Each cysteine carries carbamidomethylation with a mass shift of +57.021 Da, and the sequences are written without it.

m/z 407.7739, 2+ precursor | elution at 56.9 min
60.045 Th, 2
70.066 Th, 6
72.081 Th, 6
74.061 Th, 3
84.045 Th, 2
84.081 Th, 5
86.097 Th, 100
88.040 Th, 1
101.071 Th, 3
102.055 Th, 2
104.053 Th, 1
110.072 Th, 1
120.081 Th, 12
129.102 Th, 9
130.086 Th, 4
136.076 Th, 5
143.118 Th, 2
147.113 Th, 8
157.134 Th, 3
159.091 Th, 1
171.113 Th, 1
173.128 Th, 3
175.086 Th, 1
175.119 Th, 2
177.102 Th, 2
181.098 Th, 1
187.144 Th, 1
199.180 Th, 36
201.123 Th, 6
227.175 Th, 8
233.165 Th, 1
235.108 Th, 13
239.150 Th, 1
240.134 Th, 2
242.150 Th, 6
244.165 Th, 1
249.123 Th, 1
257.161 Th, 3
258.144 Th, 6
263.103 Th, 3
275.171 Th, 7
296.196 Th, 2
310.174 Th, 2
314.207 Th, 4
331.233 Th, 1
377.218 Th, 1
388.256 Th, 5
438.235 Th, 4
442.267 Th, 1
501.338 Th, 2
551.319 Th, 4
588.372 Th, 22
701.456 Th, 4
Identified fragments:
m/z 60.05: imm. S
m/z 84.05: imm. Q-NH3
m/z 84.08: imm. K-NH3
m/z 86.10: imm. L/I
m/z 101.07: imm. Q
m/z 129.10: y1-H2O
m/z 130.09: y1-NH3
m/z 147.11: y1
m/z 173.13: int(LS-CO)
m/z 199.18: a2
m/z 201.12: int(LS)
m/z 227.18: b2
m/z 242.15: int(LQ)
m/z 257.16: y2-H2O
m/z 258.14: y2-NH3
m/z 275.17: y2
m/z 296.20: b3-H2O
m/z 314.21: b3
m/z 388.26: y3
m/z 442.27: int(SLLQ)
m/z 501.34: y4
m/z 588.37: y5
m/z 701.46: y6
Top hit: LLSLLQK
Estimated probability: 0.90
Could also be: LISLIQK 0.10
I/L variants: identical fragment masses.
Modified residues: none; Calculated monoisotopic mass: 813.5324 Da; Precursor error: +1.1 ppm; Matched intensity: 74%; Stretches of unproven order: none

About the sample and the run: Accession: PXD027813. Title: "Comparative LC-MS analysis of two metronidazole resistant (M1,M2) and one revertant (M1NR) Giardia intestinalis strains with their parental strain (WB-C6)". The sample material stems from Giardia lamblia ATCC 50803. Recorded for this sample: material: trophozoite cells; medium: TYI-S-33; strain: WB-C6; genotype: parental, metronidazole sensitive. Enzyme: trypsin. Precursors were fragmented using HCD; instrument: Q Exactive Plus.